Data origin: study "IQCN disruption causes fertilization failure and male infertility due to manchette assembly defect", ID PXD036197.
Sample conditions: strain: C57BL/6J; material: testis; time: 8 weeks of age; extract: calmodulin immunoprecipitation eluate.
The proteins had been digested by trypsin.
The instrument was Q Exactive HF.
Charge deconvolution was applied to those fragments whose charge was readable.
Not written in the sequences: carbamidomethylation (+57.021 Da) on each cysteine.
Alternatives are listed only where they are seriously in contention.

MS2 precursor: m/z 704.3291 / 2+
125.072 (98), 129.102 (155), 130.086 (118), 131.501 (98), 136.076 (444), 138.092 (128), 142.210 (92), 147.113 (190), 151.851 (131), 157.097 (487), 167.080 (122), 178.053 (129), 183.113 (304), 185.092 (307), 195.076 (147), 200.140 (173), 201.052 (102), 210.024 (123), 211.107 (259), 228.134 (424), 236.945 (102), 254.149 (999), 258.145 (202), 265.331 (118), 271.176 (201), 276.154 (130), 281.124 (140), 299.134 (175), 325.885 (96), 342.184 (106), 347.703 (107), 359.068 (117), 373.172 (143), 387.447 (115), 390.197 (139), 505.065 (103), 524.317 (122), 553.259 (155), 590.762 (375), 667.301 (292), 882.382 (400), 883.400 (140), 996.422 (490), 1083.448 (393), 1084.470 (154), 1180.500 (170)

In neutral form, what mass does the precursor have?
The m/z less the proton mass (1.00728), all multiplied by 2, is 1406.644 Da.

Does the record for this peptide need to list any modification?
No reportable modification.

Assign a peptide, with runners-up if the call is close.
INPSNGGTNYNEK (99%)

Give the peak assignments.
147.11 is y1 | 276.15 is y2 | 390.20 is y3 | 553.26 is y4 | 667.30 is y5 | 882.38 is y8 | 996.42 is y9 | 1180.50 is y11 | 590.76 is y11^2 | 228.13 is b2 | 129.10 is y1-H2O | 130.09 is y1-NH3 | 258.15 is y2-H2O | 373.17 is y3-NH3 | 211.11 is b2-NH3 | 200.14 is a2 | 157.10 is internal PS-CO | 167.08 is internal PS-H2O | 185.09 is internal PS | 281.12 is internal NPS-H2O | 299.13 is internal NPS | 136.08 is imm. Y